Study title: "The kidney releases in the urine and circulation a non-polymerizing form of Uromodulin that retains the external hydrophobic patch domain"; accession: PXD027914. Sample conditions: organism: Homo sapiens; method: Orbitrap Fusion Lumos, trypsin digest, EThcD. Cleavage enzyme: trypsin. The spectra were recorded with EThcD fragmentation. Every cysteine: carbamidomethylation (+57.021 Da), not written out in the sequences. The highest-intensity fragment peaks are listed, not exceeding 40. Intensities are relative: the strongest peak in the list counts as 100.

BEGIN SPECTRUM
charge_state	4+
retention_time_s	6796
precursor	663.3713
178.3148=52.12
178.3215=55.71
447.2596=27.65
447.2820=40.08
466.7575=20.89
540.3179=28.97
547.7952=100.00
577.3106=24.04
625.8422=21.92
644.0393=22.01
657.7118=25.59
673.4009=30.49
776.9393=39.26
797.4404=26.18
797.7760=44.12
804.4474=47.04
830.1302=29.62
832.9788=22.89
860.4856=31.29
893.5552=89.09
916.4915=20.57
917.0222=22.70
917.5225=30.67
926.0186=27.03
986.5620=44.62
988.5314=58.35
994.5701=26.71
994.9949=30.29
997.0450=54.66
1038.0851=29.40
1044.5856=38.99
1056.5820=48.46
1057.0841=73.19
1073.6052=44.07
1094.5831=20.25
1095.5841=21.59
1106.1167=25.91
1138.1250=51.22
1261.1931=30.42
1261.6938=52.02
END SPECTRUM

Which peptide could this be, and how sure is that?
FLYVYVNKAPNKPLAPLEAEFVK (prob. 0.99)

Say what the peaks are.
466.7575: y8 2+; 776.9393: y14 2+; 797.4404: y21 3+; 577.3106: z5; 804.4474: z15 2+; 1056.5820: z19 2+; 1106.1167: z20 2+; 540.3179: c4; 916.4915: c7; 1044.5856: c8; 832.9788: c14 2+; 917.0222: c16 2+; 1038.0851: c18 2+; 1073.6052: c19 2+; 1138.1250: c20 2+; 1261.1931: c22 2+; 988.5314: z9+H; 797.7760: y21 3+ iso1; 917.5225: c16 2+ iso1; 1057.0841: z19 2+ iso1; 1261.6938: c22 2+ iso1

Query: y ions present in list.
y8, y14 and y21.

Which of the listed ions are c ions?
c4, c7, c8, c14, c16, c18, c19, c20 and c22.

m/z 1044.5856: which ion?
Ion: c8. m/z: 1044.5856. Corresponds to the first 8 residues (FLYVYVNK), charge 1+.

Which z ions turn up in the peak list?
z5, z15, z19 and z20.